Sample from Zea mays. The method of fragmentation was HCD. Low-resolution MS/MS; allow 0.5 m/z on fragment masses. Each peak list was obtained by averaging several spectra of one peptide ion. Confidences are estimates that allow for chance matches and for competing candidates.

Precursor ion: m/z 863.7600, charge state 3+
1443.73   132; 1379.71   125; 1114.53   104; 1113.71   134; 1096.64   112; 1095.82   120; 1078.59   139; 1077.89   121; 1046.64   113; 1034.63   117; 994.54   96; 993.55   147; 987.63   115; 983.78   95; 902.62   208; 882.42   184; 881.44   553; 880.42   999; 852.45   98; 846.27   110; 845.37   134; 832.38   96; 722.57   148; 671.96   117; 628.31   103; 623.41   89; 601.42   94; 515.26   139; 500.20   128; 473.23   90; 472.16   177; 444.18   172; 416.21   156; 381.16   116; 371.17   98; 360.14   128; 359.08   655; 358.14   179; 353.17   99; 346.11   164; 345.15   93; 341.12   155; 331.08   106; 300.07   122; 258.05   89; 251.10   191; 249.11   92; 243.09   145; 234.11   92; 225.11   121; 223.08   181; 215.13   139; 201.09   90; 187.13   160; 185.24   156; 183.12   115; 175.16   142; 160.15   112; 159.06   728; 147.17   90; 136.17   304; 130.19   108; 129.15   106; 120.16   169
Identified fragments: 175.16: y1 +R; 345.15: y3 +GL; 416.21: y4 +A; 515.26: y5 +V; 628.31: y6 +L; 852.45: y8 +SH; 671.96: y12++; 1443.73: y13 +T; 722.57: y13++; 845.37: y15++ +FV; 902.62: y16++ +N; 1034.63: y18++ +TY; 1077.89: y19++ +S; 1113.71: y20++ +A; 251.10: b2 +YS; 623.41: b6; 346.11: b3-H2O; 223.08: a2; 120.16: immonium F; 136.17: immonium Y
Leading candidate: YSIASTYNFVTDLM(ox)N(deam)SHLVAGLR, probability 99%
Mods: oxidation on M14 and deamidation on N15
Theoretical neutral mass: 2588.2581 Da
Residues whose order the peaks leave open: Y1-S2, F9-V10, D12-N15, S16-H17, G21-L22